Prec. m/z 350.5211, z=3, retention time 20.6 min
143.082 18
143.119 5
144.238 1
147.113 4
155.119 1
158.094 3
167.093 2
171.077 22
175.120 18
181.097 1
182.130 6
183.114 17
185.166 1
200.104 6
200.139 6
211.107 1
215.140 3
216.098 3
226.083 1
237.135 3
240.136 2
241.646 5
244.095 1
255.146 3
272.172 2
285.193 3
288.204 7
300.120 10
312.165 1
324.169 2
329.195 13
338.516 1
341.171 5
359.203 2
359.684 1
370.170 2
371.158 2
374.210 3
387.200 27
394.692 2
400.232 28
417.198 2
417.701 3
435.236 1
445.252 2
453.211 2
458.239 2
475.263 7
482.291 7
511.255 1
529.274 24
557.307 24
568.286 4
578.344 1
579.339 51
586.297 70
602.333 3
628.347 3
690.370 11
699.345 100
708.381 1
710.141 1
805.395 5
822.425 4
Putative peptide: QVNEPH[Carbamidomethyl]IR, 90%
Formula: C44H72N16O14; Calculated monoisotopic mass: 1048.5414 Da; Bond coverage: 6 of 7; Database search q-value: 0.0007; Protein's organism: Homo sapiens; Neutral mass: 1048.541 Da
Fragment assignments:
| m/z | ion |
|---|---|
| 579.339 | y4 |
| 175.120 | y1 |
| 690.370 | y5-H2O |
| 288.204 | y2 |
| 200.139 | a2 |
| 805.395 | y6-NH3 |
| 241.646 | y3++ |
| 822.425 | y6 |
| 158.094 | y1-NH3 |
| 453.211 | b4-H2O |
| 324.169 | b3-H2O |
| 708.381 | y5 |
| 211.107 | b2-NH3 |

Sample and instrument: Sample organism: Homo sapiens. Conditions of this sample: material: laser-microdissected glomeruli (FFPE kidney biopsy); clinical group: dense deposit disease. The peptides result from digestion with trypsin.